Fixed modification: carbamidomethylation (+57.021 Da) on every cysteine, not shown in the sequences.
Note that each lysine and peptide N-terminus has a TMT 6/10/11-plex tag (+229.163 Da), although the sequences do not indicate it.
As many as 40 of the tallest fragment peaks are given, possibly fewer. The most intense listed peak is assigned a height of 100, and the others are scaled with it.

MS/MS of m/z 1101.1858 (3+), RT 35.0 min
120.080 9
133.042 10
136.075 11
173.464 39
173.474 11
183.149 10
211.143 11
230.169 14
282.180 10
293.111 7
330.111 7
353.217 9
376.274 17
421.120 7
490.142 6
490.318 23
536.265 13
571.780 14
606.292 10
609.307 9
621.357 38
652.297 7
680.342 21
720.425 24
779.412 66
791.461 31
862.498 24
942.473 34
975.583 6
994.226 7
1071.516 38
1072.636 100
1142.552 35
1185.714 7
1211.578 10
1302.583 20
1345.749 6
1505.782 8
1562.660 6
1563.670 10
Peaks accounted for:
376.274,y1+ +K
490.318,y2+ +N
621.357,y3+ +M
720.425,y4+ +V
791.461,y5+ +A
862.498,y6+ +A
975.583,y7+ +L
1072.636,y8+ +P
1185.714,y9+ +L
1345.749,y10+ +C
1505.782,y11+ +C
609.307,b3+ +YSE
680.342,b4+ +A
779.412,b5+ +V
942.473,b6+ +Y
1071.516,b7+ +E
1142.552,b8+ +A
1302.583,b9+ +C
1562.660,b11+ +ME
183.149,int(LP-CO)
211.143,int(LP)
282.180,int(PLA)
293.111,int(YE)
353.217,int(PLAA)
421.120,int(CME)
120.080,imm(F)
133.042,imm(C(cam))
136.075,imm(Y)
230.169,intact tag
1563.670,b11+ 13C
Leading candidate: YSEAVYEACMESFCCLPLAAVMNK
Match probability: 99%
Theoretical neutral mass: 3300.5403 Da
Precursor error: -1.4 ppm
Matched intensity: 83%
Backbone bonds with an ion: 19 of 23
Measured neutral mass: 3300.536 Da

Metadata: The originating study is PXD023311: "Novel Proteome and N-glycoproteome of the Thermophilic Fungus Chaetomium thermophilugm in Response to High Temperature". The origin of the sample is Thermochaetoides thermophila. Conditions of this sample: strain: CGMCC 3.17990; material: mycelium; medium: CCM medium; time: 3 days growth; temperature: 30, 50 and 55 °C mixed in one TMT set; fraction: 10. The sample was digested using trypsin. Tandem mass spectra were obtained on Q Exactive Plus by means of HCD fragmentation.